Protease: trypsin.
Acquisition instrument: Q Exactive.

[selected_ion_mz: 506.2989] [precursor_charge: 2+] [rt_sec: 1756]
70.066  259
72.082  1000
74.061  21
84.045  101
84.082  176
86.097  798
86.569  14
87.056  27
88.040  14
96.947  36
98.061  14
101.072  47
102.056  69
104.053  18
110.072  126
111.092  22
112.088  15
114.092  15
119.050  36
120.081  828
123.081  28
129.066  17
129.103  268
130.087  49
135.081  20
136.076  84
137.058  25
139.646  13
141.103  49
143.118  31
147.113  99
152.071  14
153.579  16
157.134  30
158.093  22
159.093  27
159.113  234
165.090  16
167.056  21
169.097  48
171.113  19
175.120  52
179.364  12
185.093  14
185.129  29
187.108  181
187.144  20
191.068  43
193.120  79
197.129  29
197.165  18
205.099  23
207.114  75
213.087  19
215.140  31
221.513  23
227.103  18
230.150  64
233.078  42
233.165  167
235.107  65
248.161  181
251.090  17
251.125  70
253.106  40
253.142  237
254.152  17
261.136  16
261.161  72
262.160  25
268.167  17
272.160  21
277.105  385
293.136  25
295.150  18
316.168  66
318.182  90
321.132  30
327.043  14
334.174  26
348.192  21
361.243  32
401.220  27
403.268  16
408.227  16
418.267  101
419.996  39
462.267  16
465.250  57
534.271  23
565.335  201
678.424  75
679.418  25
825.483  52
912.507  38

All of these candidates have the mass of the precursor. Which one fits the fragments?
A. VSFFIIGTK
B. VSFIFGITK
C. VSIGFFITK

B. Match counts for b and y ions: 8 for A, 10 for B and 6 for C.

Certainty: secure, 99%
What each peak is:
72.082,imm V
74.061,imm T
84.082,imm K-NH3
86.097,imm L/I
120.081,imm F
129.103,y_1-H2O
130.087,y_1-NH3
143.118,internal-GI-CO
147.113,y_1
159.113,a_2
169.097,b_2-H2O
171.113,internal-GI
187.108,b_2
187.144,internal-IT-CO
197.129,internal-IT-H2O
205.099,internal-FG
207.114,internal-SF-CO
215.140,internal-IT
230.150,y_2-H2O
233.165,internal-FI-CO
235.107,internal-SF
248.161,y_2
254.152,internal-GIT-H2O
261.161,internal-FI
272.160,internal-GIT
316.168,b_3-H2O
318.182,internal-IFG
334.174,b_3
348.192,internal-SFI
361.243,y_3
408.227,internal-FIF
418.267,y_4
465.250,internal-FIFG
565.335,y_5
678.424,y_6
825.483,y_7
912.507,y_8